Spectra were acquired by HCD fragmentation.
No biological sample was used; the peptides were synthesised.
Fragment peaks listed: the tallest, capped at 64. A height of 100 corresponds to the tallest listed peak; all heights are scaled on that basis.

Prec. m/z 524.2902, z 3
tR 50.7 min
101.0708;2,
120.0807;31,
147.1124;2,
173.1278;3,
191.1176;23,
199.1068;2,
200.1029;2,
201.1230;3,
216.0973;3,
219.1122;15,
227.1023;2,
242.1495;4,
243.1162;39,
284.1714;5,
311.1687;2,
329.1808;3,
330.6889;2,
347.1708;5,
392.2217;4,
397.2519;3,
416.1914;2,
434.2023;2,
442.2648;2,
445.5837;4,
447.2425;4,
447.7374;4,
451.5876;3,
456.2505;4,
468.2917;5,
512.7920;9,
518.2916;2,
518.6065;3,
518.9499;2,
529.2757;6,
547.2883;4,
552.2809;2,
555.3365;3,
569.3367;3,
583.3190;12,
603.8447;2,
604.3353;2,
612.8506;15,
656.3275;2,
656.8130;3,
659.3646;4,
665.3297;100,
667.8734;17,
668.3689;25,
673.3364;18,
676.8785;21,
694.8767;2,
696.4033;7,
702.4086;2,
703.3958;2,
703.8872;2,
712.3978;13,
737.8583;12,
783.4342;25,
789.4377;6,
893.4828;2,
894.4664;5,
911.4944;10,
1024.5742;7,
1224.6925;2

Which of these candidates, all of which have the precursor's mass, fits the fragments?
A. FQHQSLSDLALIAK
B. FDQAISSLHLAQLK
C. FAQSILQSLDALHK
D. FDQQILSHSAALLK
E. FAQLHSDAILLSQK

Candidate C. Looking at matched b and y ions, we get 2 for A, 4 for B, 21 for C, 3 for D and 7 for E.

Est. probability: 0.99
What each peak is:
120.0807 imm F
668.3689 y12-NH3 2+
783.4342 y7
191.1176 a2
676.8785 y12 2+
667.8734 y12-H2O 2+
612.8506 y11 2+
219.1122 b2
712.3978 y13 2+
583.3190 y5
911.4944 y8
512.7920 y9 2+
696.4033 y6
1024.5742 y9
529.2757 b5-H2O
284.1714 y2
894.4664 y8-NH3
468.2917 y4
347.1708 b3
447.7374 y8-NH3 2+
547.2883 b5
242.1495 internal LQ
447.2425 y8-H2O 2+
392.2217 y7 2+
456.2505 y8 2+
173.1278 internal SI-CO
569.3367 y10 2+
201.1230 internal SI
329.1808 internal QSI
216.0973 internal QS
451.5876 y12 3+
397.2519 y3
518.2916 prec-H2O 3+
101.0708 imm Q
442.2648 internal QSIL
703.3958 y13-H2O 2+
416.1914 b4-H2O
434.2023 b4
147.1124 y1
1224.6925 y11
200.1029 internal AQ
604.3353 y11-NH3 2+
603.8447 y11-H2O 2+
311.1687 internal QSI-H2O
893.4828 y8-H2O